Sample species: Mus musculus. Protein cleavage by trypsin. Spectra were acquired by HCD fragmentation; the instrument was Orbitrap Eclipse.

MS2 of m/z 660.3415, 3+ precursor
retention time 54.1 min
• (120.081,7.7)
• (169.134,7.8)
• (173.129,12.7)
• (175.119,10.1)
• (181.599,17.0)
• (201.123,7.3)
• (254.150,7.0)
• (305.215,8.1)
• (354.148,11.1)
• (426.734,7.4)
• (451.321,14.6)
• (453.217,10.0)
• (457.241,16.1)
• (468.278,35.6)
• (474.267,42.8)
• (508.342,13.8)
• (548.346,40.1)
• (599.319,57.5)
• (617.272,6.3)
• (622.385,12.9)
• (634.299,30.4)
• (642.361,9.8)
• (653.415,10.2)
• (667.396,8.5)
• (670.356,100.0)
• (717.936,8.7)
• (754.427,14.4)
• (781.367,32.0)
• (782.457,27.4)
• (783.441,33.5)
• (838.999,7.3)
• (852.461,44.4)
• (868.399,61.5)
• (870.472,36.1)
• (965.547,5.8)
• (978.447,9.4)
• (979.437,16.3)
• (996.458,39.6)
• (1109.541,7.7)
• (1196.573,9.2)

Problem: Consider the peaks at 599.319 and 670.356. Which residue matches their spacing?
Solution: Taking the difference yields 71.037, in agreement with alanine (A), residue mass 71.037.

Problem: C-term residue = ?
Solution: R, that is, arginine.

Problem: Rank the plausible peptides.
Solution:
* (tmtpro)-YMALSLQSFC(cam)PTTR: confident

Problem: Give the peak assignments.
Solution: {"120.081": "imm F", "173.129": "internal LS-CO", "175.119": "y1", "201.123": "internal LS", "305.215": "tag ion", "457.241": "y4-NH3", "468.278": "b1", "474.267": "y4", "599.319": "b2", "617.272": "y5-NH3", "634.299": "y5", "642.361": "a3", "670.356": "b3", "781.367": "y6", "783.441": "b4", "852.461": "b5-H2O", "868.399": "y7", "870.472": "b5", "965.547": "b6-H2O", "978.447": "y8-H2O", "979.437": "y8-NH3", "996.458": "y8", "1109.541": "y9", "1196.573": "y10"}

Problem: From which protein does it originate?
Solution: AMP deaminase 2 (Ampd2, Q9DBT5), residues 200 to 213.

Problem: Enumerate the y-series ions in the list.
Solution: y1, y4, y5, y6, y7, y8, y9 and y10.

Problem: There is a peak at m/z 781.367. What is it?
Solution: The peak at m/z 781.367 belongs to y6, i.e. the last 6 residues (FCPTTR), charge 1+.

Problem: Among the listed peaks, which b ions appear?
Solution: b1, b2, b3, b4 and b5.